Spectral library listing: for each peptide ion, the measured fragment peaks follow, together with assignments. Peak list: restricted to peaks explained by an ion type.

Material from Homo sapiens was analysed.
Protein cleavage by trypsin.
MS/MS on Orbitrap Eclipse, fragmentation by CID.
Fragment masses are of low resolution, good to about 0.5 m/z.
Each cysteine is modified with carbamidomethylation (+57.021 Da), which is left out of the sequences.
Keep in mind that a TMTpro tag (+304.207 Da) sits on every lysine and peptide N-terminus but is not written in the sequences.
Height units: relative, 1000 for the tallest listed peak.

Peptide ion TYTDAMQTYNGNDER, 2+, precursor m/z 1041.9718
304.14 <110> [y2+]
406.27 <142> [b1+]
569.29 <91> [b2+]
590.17 <80> [y5+]
670.26 <112> [b3+]
704.27 <109> [y6+]
785.34 <1000> [b4+]
786.39 <350> [b4+ isotope]
856.41 <618> [b5+]
857.33 <108> [b5+ isotope]
867.36 <162> [y7+]
968.39 <232> [y8+]
987.45 <197> [b6+]
988.44 <157> [b6+ isotope]
1096.33 <117> [y9+]
1097.46 <119> [b7-H2O+]
1115.47 <245> [b7+]
1198.50 <161> [b8-H2O+]
1216.52 <97> [b8+]
1217.53 <94> [b8+ isotope]
1281.44 <123> [y11-NH3+]
1298.51 <784> [y11+]
1299.49 <656> [y11+ isotope]
1379.65 <107> [b9+]
1380.61 <86> [b9+ isotope]
1413.44 <128> [y12+]
1414.61 <81> [y12+ isotope]
1514.61 <92> [y13+]
1677.62 <166> [y14+]
1762.65 <106> [b13-NH3+]
1763.63 <88> [b13-NH3+ isotope]
1779.69 <413> [b13+]
1780.73 <542> [b13+ isotope]
Reliability: secure

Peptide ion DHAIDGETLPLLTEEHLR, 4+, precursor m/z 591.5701
279.17 <406> [b2++]
288.19 <48> [y2+]
314.76 <468> [b3++]
371.32 <179> [b4++]
392.80 <138> [y6++]
420.26 <182> [b1+]
425.26 <117> [y3+]
428.81 <414> [b5++]
449.43 <90> [y7++]
457.28 <95> [b6++]
539.27 <68> [b2-H2O+]
554.45 <918> [y9++ or y4+]
557.29 <244> [b2+]
558.32 <91> [b2+ isotope]
572.43 <335> [b8++]
611.09 <152> [y10++]
619.95 <605> [b9-H2O++]
628.66 <467> [b9++]
661.53 <190> [y11++]
677.45 <97> [b10++]
683.36 <253> [y5+]
684.36 <95> [y5+ isotope]
725.01 <117> [b11-H2O++]
734.00 <605> [b11++]
754.61 <390> [y13++]
784.40 <389> [y6+]
785.43 <204> [y6+ isotope]
790.53 <89> [b12++]
812.12 <1000> [y14++]
859.52 <70> [y15-H2O++]
868.69 <451> [y15++]
897.47 <205> [y7+]
898.49 <76> [y7+ isotope]
904.22 <85> [y16++]
1107.64 <279> [y9+]
1108.64 <126> [y9+ isotope]
Reliability: secure